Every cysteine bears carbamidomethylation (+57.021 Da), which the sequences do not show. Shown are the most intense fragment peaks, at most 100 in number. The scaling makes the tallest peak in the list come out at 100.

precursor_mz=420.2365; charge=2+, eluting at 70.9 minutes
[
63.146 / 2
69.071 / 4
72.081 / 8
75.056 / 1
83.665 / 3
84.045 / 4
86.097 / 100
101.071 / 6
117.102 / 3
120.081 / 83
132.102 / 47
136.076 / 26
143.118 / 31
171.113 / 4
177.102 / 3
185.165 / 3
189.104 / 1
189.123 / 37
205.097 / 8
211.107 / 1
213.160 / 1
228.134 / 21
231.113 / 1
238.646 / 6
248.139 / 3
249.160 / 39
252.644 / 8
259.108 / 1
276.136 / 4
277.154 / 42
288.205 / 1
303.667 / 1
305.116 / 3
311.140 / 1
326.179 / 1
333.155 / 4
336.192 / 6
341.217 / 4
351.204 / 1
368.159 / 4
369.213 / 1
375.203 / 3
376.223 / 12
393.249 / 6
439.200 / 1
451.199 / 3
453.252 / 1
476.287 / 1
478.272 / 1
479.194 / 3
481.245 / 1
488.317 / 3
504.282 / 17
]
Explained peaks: 132.102: y1 +I, 189.123: y2 +G, 336.192: y3 +F, 277.154: b2 +YI, 376.223: b3 +V, 504.282: b4 +Q, 171.113: y2-H2O, 249.160: a2, 476.287: a4, 177.102: internal-FG-CO, 185.165: internal-IV-CO, 205.097: internal-FG, 213.160: internal-IV, 228.134: internal-VQ, 248.139: internal-QF-CO, 276.136: internal-QF, 333.155: internal-QFG, 341.217: internal-IVQ, 375.203: internal-VQF, 72.081: Imm-V, 84.045: Imm-Q-NH3, 86.097: Imm-L/I, 101.071: Imm-Q, 120.081: Imm-F, 136.076: Imm-Y
Top candidate: YIVQFGI (fairly high)
Calculated monoisotopic mass: 838.4589 Da
Bonds covered: 5 of 6
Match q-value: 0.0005
Organism: Psylliodes chrysocephalus
Order taken from the database: Y1-I2

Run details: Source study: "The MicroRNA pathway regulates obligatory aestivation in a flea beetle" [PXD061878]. Biological source: Psylliodes chrysocephalus. Sample details: material: whole body, adult females (pool of 4). Digestion was done with trypsin. The peptide ions were fragmented by HCD; the mass spectrometer was Q Exactive.